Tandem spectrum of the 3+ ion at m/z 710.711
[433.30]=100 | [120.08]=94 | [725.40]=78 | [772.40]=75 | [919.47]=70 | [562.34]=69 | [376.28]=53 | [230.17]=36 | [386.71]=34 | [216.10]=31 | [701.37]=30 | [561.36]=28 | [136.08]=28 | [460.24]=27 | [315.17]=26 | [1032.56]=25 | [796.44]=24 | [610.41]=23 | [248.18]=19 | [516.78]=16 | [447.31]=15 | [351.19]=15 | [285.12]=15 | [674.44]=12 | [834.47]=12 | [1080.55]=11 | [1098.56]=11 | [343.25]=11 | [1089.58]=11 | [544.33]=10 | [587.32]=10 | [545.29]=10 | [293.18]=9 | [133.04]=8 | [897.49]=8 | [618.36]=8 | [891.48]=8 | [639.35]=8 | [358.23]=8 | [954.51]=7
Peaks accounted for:
| m/z | ion |
|---|---|
| 376.28 | y1 |
| 433.30 | y2 |
| 562.34 | y3 |
| 725.40 | y4 |
| 796.44 | y5 |
| 897.49 | y6 |
| 954.51 | y7 |
| 1098.56 | y9 |
| 587.32 | b3 |
| 701.37 | b4 |
| 772.40 | b5 |
| 919.47 | b6 |
| 1032.56 | b7 |
| 1089.58 | b8 |
| 544.33 | y3-H2O |
| 1080.55 | y9-H2O |
| 891.48 | a6 |
| 315.17 | int LGSG |
| 120.08 | Imm-F |
| 136.08 | Imm-Y |
| 230.17 | whole tag |
Best hit: [+229.1629]-DEINAFLGSGTAYEGK[+229.1629] - firm, 99%
Modified residues: a TMT 6/10/11-plex tag on the N-terminus and a TMT 6/10/11-plex tag on K16; Formula: C89[13C]8H150N20[15N]2O31; Bonds covered: 13 of 15; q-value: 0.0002; Source protein: Polymer-forming cytoskeletal protein (DQK91_04625, A0A6P1ZJQ1); Position in protein: 4-19; Organism: Oceanidesulfovibrio marinus; Measured neutral mass: 2129.111 Da; Order not shown by the fragments: D1-I3

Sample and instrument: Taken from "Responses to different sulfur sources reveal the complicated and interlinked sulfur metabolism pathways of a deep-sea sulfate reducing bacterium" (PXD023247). Taxonomy: Oceanidesulfovibrio marinus. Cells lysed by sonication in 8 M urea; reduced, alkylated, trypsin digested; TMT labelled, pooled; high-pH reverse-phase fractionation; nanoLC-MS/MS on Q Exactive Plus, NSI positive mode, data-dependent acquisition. Conditions of this sample: run type: fraction series; strain: CS1; material: cells. Protein digestion was performed with trypsin. MS2 spectra: HCD, acquired on Q Exactive Plus.